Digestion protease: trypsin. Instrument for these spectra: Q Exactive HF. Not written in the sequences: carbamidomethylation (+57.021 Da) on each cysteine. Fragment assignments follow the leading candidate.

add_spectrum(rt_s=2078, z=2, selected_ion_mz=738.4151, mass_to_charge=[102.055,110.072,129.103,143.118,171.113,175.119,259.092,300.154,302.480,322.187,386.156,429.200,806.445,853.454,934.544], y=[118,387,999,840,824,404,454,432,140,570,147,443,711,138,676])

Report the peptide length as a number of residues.
A total of 13 residues.

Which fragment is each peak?
175.119 y1 +R | 322.187 y2 +F | 806.445 y7 | 934.544 y8 +K | 171.113 b2 +AV | 300.154 b3 +E | 429.200 b4 +E | 143.118 a2 | 259.092 int EE | 102.055 E immonium

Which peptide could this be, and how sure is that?
AVEEIKGGKIEFR - 99%

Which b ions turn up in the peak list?
b2, b3 and b4.

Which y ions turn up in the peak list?
y1, y2, y7 and y8.